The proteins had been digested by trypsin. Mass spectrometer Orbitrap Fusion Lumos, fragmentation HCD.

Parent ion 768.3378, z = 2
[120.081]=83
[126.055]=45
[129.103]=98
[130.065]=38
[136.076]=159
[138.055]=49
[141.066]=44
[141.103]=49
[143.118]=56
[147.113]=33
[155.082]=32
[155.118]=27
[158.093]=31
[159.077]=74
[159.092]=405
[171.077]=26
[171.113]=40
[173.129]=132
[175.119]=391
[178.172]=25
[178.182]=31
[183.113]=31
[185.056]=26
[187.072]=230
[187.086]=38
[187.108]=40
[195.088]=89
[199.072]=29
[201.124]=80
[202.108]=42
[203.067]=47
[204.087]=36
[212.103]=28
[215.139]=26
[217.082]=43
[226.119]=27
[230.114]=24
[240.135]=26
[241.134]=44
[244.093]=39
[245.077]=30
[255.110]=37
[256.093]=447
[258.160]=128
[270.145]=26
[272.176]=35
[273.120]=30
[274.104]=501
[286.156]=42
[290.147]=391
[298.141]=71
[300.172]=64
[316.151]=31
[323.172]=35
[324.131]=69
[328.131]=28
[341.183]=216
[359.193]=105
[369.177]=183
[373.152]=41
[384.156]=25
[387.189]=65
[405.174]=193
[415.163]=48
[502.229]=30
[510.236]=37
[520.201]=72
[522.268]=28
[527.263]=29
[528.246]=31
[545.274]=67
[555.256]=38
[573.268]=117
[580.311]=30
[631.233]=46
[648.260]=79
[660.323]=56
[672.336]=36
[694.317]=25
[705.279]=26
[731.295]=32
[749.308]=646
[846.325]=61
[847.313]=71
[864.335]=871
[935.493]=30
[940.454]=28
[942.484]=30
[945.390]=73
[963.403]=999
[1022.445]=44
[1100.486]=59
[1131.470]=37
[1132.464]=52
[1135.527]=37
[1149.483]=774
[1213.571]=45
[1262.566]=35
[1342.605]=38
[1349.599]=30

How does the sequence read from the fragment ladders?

Neutral precursor mass: 1534.661 Da, from m/z 768.3378 at charge 2+.

Series: y; read from: C-terminus; start: water plus a proton (19.018):
y1 175.119: +156.101 = R
y2 290.147: +115.028 = D
y3 405.174: +115.027 = D
y4 520.201: +115.027 = D
y5 648.260: +128.059 = Q
y6 749.308: +101.048 = T
y7 864.335: +115.027 = D
y8 963.403: +99.068 = V
y9 1149.483: +186.080 = W
y10 1262.566: +113.083 = L/I
y11 1349.599: +87.033 = S
Delta mass, final y ion to intact peptide (MH+): 186.07 = a gap consistent with W, or A + D, or E + G

From the N-terminus, the b series, with one proton (1.007) as its origin:
b? 187.072: +186.065 = a gap consistent with W, or A + D, or E + G
b? 274.104: +87.032 = S
b? 387.189: +113.085 = L/I
b? 573.268: +186.079 = W
b? 672.336: +99.068 = V

Sequence with mass gaps: (186.065 Da)SLWVDTQDDDR. Leu and Ile weigh the same, so both are written L.

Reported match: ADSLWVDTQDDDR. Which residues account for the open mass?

186.065: AD, 186.064 by calculation
The whole peptide comes to 1534.654 Da, against 1534.661 measured.

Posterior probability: 99%
Marked peaks: 158.09 y1-NH3, 159.08 a2, 159.09 imm. W, 173.13 internal SL-CO, 175.12 y1, 183.11 internal SL-H2O, 185.06 internal DS-H2O, 187.07 b2, 199.07 internal DT-H2O, 201.12 internal SL, 203.07 internal DS, 212.10 internal TQ-H2O, 217.08 internal DT, 230.11 internal TQ, 244.09 internal QD, 256.09 b3-H2O, 258.16 internal WV-CO, 272.18 internal LW-CO, 273.12 y2-NH3, 274.10 b3, 286.16 internal WV, 290.15 y2, 298.14 internal DSL-H2O, 300.17 internal LW, 316.15 internal DSL, 359.19 a4, 369.18 b4-H2O, 387.19 b4, 405.17 y3, 502.23 internal DSLW, 520.20 y4, 545.27 a5, 555.26 b5-H2O, 573.27 b5, 631.23 y5-NH3, 648.26 y5, 672.34 b6, 731.30 y6-H2O, 749.31 y6, 846.33 y7-H2O, 847.31 y7-NH3, 864.34 y7, 945.39 y8-H2O, 963.40 y8, 1131.47 y9-H2O, 1132.46 y9-NH3, 1149.48 y9, 1262.57 y10, 1349.60 y11